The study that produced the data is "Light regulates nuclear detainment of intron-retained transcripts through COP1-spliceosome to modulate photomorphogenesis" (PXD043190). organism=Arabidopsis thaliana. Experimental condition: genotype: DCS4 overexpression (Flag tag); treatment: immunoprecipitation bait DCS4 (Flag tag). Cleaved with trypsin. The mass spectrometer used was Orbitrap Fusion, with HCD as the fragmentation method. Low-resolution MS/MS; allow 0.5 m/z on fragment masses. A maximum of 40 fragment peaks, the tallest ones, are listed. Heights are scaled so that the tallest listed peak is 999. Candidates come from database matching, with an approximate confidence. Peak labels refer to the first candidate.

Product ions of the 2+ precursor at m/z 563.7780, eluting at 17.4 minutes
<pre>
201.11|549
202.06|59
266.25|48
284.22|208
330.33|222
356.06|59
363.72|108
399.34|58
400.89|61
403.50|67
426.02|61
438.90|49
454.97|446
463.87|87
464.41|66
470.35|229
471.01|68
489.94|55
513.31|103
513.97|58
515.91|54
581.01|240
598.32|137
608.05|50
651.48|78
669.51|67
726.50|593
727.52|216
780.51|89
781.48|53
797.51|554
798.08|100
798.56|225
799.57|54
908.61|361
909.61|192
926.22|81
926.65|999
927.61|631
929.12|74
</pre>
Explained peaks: 284.22 = y2; 470.35 = y4; 598.32 = y5; 669.51 = y6; 726.50 = y7; 363.72 = y7^2+; 797.51 = y8; 399.34 = y8^2+; 926.65 = y9; 463.87 = y9^2+; 513.31 = y10^2+; 201.11 = b2; 330.33 = b3; 266.25 = y2-18; 651.48 = y6-18; 780.51 = y8-17; 454.97 = y9-18^2+; 727.52 = y7 iso1; 781.48 = y8-17 iso1; 927.61 = y9 iso1
What it could be:
1. TVEAGAQGEHK 99%
Modifications: none
Molecular formula: C46H75N15O18
Monoisotopic mass: 1125.5415 Da
Precursor error: -0.0 ppm
Share of listed intensity explained: 73%
Bonds covered: 8 of 10
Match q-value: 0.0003
Neutral mass: 1125.541 Da